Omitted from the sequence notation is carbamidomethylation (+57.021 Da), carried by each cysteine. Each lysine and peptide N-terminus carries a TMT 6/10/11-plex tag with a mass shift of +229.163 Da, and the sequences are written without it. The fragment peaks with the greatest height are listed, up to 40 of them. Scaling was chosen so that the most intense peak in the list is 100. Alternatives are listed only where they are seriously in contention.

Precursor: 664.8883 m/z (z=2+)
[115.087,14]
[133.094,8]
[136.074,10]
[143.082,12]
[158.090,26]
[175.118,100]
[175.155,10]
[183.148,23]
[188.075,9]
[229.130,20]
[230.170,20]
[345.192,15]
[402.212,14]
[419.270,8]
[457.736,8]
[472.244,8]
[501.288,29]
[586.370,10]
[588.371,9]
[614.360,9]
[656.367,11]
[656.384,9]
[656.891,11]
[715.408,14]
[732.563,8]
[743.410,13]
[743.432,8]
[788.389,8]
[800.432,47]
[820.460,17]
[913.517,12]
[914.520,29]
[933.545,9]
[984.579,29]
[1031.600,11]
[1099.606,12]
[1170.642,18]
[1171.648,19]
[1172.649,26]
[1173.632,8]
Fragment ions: 115.09 -> int. AA-CO, 143.08 -> int. AA, 158.09 -> y1-NH3, 175.12 -> y1, 229.13 -> y2-NH3, 230.17 -> tag ion, 345.19 -> b1, 402.21 -> b2, 501.29 -> b3, 586.37 -> y6, 715.41 -> y7, 743.41 -> b5, 800.43 -> b6, 913.52 -> b7, 984.58 -> y10
Putative peptide: DGVLEGLVAAR
Confidence: very strong, 99%
Mods: only the fixed ones; Chemical formula: C55[13C]4H102N15[15N]O18; Share of listed intensity explained: 55%; Protein match: Uncharacterized protein (HaLaN_08897, A0A699YS87); Location: 320-330

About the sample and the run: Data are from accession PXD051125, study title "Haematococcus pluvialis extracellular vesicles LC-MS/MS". Experimental condition: organism: Haematococcus pluvialis; material: extracellular vesicles from culture medium; treatment: high light (350 µmol/m2/s) and sodium acetate (45 mM) stress; extract: exosome protein extraction kit, tryptic peptides; method: TMT labelling, HPLC fractionation, LC-MS/MS. The protease here was trypsin.